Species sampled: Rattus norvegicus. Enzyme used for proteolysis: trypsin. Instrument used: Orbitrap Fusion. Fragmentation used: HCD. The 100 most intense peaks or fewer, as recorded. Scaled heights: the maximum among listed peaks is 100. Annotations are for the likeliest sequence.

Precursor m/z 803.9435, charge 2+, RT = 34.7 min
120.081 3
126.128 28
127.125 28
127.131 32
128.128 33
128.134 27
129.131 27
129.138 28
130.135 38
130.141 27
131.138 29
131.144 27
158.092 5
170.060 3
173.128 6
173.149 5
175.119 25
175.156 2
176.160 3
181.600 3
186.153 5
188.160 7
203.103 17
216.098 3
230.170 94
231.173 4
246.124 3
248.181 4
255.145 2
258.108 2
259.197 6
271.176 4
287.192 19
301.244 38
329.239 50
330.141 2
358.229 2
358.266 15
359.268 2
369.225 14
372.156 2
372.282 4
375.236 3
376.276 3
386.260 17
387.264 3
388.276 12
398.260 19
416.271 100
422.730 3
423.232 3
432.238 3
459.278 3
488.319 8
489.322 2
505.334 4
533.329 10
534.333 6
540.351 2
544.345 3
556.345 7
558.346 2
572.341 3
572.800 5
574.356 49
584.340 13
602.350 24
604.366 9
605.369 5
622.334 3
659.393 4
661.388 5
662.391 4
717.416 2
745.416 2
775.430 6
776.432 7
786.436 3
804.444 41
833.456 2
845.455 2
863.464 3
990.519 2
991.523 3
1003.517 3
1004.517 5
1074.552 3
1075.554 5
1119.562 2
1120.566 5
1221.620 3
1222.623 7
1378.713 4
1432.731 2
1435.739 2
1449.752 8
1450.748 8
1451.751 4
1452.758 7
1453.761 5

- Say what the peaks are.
    175.12 y1+ +R
  375.24 y3+ +SI
  488.32 y4+ +L
  745.42 y6+ +QE
  1003.52 y9+ +GNS
  1074.55 y10+ +A
  1221.62 y11+ +F
  287.19 b1+ +[TMT6plex]-G
  386.26 b2+ +V
  533.33 b3+ +F
  604.37 b4+ +A
  661.39 b5+ +G
  775.43 b6+ +N
  990.52 b8+ +SQ
  1119.56 b9+ +E
  158.09 y1-NH3+
  271.18 y2-NH3+
  259.20 a1+
  358.27 a2+
  505.33 a3+
  330.14 int. NSQ
  120.08 Imm-F
  230.17 whole tag
  126.13 reporter
  127.13 reporter
  127.13 reporter
  128.13 reporter
  128.13 reporter
  129.13 reporter
  129.14 reporter
  130.14 reporter
  130.14 reporter
  131.14 reporter
  131.14 reporter
  231.17 whole tag isotope
  359.27 a2+ isotope
  387.26 b2+ isotope
  489.32 y4+ isotope
  534.33 b3+ isotope
  605.37 b4+ isotope
  662.39 b5+ isotope

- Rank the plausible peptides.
  [TMT6plex]-GVFAGNSQELSIR
Certainty: very strong
Lower-ranked matches: nothing close

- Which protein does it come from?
  Amine oxidase (Ppox, D3ZVN7), residues 180 to 192.

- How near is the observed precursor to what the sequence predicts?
  Theoretical m/z 803.9412; mass error +2.9 ppm.